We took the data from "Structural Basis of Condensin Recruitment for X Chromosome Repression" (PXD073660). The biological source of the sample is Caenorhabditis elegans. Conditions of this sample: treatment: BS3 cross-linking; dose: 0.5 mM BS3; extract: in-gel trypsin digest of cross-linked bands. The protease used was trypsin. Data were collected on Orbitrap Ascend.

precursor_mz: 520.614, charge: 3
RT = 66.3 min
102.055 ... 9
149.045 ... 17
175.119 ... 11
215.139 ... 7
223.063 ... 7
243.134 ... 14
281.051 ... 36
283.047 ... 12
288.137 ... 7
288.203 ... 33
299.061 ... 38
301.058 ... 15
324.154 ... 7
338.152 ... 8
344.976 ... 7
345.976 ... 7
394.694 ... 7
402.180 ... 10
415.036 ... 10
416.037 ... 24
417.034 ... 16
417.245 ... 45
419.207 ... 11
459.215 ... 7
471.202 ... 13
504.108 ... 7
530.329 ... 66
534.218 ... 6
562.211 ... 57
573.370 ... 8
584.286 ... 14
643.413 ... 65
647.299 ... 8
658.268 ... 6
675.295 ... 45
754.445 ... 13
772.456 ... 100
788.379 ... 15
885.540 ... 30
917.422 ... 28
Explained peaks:
175.12: y_1+ +R
288.20: y_2+ +L
417.25: y_3+ +E
530.33: y_4+ +L
643.41: y_5+ +L
772.46: y_6+ +E
885.54: y_7+ +L
288.14: b_2+ +[Carbamyl]-MI
402.18: b_3+ +N
562.21: b_4+ +C[Carbamidomethyl]
675.30: b_5+ +L
788.38: b_6+ +L
917.42: b_7+ +E
754.45: y_6-H2O+
658.27: b_5-NH3+
534.22: a_4+
647.30: a_5+
215.14: int LE-CO
243.13: int LE
102.06: imm. E
Plausible peptides:
1) [Carbamyl]-MINC[Carbamidomethyl]LLELLELR 85%
Formula: C67H118N18O20S2
Calculated mass: 1558.8211 Da
Intensity explained: 68%
Backbone bonds with an ion: 10 of 11
Protein: Condensin complex subunit 1 (dpy-28, Q9U2M1)
Protein positions: 208-219
Stretches of unproven order: M1-I2